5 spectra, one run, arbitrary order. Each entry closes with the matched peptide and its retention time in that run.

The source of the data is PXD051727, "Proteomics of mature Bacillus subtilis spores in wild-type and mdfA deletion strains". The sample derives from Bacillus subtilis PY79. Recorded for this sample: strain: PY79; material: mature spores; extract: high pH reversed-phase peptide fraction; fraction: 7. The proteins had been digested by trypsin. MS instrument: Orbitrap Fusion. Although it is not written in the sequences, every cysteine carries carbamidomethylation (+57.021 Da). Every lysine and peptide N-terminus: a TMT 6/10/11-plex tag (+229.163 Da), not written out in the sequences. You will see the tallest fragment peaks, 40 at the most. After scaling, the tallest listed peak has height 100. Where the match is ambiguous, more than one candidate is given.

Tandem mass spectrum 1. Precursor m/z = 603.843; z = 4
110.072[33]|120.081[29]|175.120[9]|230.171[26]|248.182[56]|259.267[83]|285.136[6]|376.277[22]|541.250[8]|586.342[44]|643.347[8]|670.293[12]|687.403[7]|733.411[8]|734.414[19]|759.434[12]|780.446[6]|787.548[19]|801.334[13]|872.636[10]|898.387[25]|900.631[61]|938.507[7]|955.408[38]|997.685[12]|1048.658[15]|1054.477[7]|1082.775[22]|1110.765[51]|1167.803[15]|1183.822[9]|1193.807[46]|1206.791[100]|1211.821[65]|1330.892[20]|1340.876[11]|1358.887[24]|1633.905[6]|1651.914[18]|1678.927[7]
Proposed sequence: SLKLPITFVGPMENHDR
Confidence: almost certain
Alternative assignments: none found
Peak annotations: 110.07 is Imm-H, 120.08 is Imm-F, 175.12 is y1, 230.17 is whole tag, 541.25 is y4, 670.29 is y5, 787.55 is b3, 801.33 is y6, 872.64 is a4, 898.39 is y7, 900.63 is b4, 955.41 is y8, 997.69 is b5, 1054.48 is y9, 1082.78 is a6, 1110.77 is b6, 1183.82 is a7, 1193.81 is b7-H2O, 1211.82 is b7, 1330.89 is a8, 1340.88 is b8-H2O, 1358.89 is b8
RT (min): 79.0

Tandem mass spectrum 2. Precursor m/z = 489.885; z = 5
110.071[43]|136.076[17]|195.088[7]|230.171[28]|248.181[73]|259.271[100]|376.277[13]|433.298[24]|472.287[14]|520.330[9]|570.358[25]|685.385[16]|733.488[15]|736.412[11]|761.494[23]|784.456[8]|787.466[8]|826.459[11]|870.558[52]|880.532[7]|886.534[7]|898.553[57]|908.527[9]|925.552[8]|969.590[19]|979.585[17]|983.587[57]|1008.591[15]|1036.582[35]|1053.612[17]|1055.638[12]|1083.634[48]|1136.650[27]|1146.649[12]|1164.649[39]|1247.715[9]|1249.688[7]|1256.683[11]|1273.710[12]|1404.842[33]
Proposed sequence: SKSHANIGTIGHVDHGK
Confidence: almost certain
Alternative assignments: none found
Peak annotations: 110.07 is Imm-H, 230.17 is whole tag, 376.28 is y1, 433.30 is y2, 570.36 is y3, 685.39 is y4, 761.49 is b3, 784.46 is y5, 870.56 is a4, 898.55 is b4, 969.59 is b5, 1055.64 is a6, 1083.63 is b6, 1249.69 is y10
RT (min): 29.0

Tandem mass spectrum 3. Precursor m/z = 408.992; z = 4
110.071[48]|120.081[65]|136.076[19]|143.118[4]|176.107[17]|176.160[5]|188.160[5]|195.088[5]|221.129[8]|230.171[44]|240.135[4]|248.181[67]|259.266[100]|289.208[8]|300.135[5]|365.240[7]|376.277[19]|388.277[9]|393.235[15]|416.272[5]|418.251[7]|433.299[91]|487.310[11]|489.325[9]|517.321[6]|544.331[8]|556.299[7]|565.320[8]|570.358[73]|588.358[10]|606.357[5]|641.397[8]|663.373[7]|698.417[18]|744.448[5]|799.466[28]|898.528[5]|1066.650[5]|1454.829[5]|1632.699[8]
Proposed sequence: FTSVAVTGAHGK
Confidence: almost certain
Alternative assignments: none found
Peak annotations: 110.07 is Imm-H, 120.08 is Imm-F, 195.09 is HG internal, 230.17 is whole tag, 376.28 is y1, 416.27 is y2-NH3, 433.30 is y2, 565.32 is b3, 570.36 is y3, 641.40 is y4, 698.42 is y5, 799.47 is y6, 898.53 is y7
RT (min): 29.8

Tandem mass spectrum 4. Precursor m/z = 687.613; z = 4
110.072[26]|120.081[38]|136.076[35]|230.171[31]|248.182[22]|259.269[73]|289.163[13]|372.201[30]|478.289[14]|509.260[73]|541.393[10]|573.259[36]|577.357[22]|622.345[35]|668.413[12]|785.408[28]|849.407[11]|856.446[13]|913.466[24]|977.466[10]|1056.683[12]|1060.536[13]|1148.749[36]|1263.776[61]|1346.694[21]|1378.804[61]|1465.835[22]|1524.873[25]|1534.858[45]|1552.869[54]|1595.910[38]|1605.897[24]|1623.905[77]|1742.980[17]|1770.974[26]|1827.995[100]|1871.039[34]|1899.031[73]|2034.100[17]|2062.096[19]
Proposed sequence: FTVLTKDDSSAFGAYLHM[+15.9949]GGR
Confidence: almost certain
Alternative assignments: none found
Peak annotations: 110.07 is Imm-H, 120.08 is Imm-F, 136.08 is Imm-Y, 230.17 is whole tag, 289.16 is y3, 372.20 is y4-CH4SO, 478.29 is b2, 509.26 is y5-CH4SO, 573.26 is y5, 577.36 is b3, 622.35 is y6-CH4SO, 785.41 is y7-CH4SO, 849.41 is y7, 856.45 is y8-CH4SO, 913.47 is y9-CH4SO, 977.47 is y9, 1060.54 is y10-CH4SO, 1148.75 is b6, 1263.78 is b7, 1378.80 is b8, 1465.84 is b9, 1524.87 is a10, 1534.86 is b10-H2O, 1552.87 is b10, 1595.91 is a11, 1605.90 is b11-H2O, 1623.91 is b11, 1742.98 is a12, 1770.97 is b12, 1828.00 is b13, 1871.04 is a14, 1899.03 is b14, 2034.10 is a15, 2062.10 is b15
RT (min): 76.5

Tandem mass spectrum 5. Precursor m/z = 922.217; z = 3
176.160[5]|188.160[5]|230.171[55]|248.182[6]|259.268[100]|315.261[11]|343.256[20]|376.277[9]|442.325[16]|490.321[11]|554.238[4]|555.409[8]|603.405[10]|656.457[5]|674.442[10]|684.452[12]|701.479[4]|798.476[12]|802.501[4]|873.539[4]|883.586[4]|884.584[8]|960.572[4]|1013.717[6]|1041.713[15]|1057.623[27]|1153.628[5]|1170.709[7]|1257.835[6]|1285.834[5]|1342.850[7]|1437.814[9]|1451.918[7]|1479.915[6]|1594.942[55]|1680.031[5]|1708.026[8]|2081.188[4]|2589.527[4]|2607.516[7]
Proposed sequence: LVIEKPFGHDLPSAQALNK
Confidence: almost certain
Alternative assignments: none found
Peak annotations: 230.17 is whole tag, 315.26 is a1, 343.26 is b1, 376.28 is y1, 442.33 is b2, 490.32 is y2, 554.24 is PFGHD internal, 555.41 is b3, 603.41 is y3, 656.46 is a4, 674.44 is y4, 684.45 is b4, 802.50 is y5, 873.54 is y6, 960.57 is y7, 1013.72 is a5, 1041.71 is b5, 1057.62 is y8, 1170.71 is y9, 1257.84 is a7, 1285.83 is b7, 1342.85 is b8, 1451.92 is a9, 1479.92 is b9, 1594.94 is b10, 1680.03 is a11, 1708.03 is b11, 2081.19 is y15
RT (min): 74.5